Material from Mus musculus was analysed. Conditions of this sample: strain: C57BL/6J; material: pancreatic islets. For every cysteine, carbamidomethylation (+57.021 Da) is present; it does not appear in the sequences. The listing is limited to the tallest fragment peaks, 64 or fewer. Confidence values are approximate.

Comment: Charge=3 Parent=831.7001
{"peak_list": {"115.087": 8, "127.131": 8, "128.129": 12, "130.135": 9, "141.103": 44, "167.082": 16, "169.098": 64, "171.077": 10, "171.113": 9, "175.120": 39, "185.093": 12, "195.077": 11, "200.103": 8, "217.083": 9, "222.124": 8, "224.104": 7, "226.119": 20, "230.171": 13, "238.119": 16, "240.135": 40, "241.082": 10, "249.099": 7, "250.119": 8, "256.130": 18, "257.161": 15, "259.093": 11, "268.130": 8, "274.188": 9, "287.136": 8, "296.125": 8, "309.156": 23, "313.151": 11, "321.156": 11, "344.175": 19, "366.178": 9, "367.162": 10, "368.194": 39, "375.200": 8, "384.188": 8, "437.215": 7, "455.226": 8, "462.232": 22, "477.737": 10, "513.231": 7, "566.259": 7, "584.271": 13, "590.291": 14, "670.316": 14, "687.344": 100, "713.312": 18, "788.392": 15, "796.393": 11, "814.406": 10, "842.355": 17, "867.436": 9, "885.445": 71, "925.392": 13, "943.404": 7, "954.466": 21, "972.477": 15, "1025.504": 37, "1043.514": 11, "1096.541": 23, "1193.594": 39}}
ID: PAAQSEEETATSPAAS[+79.9663]PTPQSAER [98%]
Calculated monoisotopic mass: 2492.0704 Da
Precursor error: +3.2 ppm
Bond coverage: 15 of 23
Protein match: Eukaryotic translation initiation factor 3 subunit B (Eif3b, Q8JZQ9)
Residues the ladder does not order: P1-A2, A10-S16, A22-E23
Fragment matches:
ion	m/z
a2	141.103
int(SP-18)	167.082
b2	169.098
y1	175.120
int(SP)	185.093
int(AQ)	200.103
int(SE)	217.083
b3-18	222.124
int(PQ)	226.119
int(SPA-18)	238.119
b3	240.135
int(EE-18)	241.082
int(SPA)	256.130
int(EE)	259.093
y2-17	287.136
int(PQS)	313.151
y6(2+)	344.175
b4	368.194
y3	375.200
int(PQSA)	384.188
b5-18	437.215
b5	455.226
y4	462.232
y9-98(2+)	477.737
int(PQSAE)	513.231
b6-18	566.259
b6	584.271
y5	590.291
y6-17	670.316
y6	687.344
b7	713.312
y7	788.392
b8	842.355
y8-18	867.436
y8	885.445
b9-18	925.392
b9	943.404
y9-98	954.466
y10-98	1025.504
y11-98	1096.541
y12-98	1193.594